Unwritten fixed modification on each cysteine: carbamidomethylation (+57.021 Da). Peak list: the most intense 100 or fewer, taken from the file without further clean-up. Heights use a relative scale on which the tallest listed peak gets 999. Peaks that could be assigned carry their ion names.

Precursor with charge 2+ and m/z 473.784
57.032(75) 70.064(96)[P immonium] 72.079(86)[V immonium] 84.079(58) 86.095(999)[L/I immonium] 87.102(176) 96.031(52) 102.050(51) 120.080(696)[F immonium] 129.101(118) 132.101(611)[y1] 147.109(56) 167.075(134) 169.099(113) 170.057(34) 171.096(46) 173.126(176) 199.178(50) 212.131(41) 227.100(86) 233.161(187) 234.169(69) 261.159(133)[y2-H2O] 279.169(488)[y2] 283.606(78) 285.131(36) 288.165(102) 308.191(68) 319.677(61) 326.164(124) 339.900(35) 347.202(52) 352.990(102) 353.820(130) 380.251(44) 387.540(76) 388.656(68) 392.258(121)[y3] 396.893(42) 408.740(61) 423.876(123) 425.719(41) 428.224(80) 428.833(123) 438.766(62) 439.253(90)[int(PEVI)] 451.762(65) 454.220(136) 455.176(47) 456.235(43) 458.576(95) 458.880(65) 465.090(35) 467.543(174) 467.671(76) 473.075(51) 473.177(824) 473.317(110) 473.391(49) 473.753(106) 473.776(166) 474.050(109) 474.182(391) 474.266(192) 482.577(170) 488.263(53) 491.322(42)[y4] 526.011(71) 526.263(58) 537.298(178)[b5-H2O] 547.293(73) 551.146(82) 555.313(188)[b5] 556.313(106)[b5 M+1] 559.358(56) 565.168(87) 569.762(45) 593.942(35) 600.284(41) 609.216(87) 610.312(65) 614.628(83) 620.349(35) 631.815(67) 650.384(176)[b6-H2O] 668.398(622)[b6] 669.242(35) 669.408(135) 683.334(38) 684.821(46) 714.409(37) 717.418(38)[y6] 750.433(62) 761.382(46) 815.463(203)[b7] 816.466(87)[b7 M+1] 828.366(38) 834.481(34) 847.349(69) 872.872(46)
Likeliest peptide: KTPEVIFL
Match probability: 95%
Also possible: n/a
PTMs: none | Chemical formula: C46H75N9O12 | Calculated mass: 945.5535 Da | Intensity explained: 40% | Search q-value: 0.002 | Protein: Thioredoxin H-type 1 (L484_021898, W9S3Z3) | Neutral mass: 945.553 Da | Peptide ends: one end was not made by the enzyme | Residues the ladder does not order: K1-T2, P3-E4

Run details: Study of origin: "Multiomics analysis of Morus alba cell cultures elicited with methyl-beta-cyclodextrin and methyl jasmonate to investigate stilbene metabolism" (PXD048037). The biological source of the sample is Morus alba. Conditions of this sample: material: suspension culture cells; extract: total protein, phenol extraction, tryptic digest. Proteins were proteolysed with trypsin. The spectra come from 6550 iFunnel Q-TOF LC/MS, and fragmentation was by CID.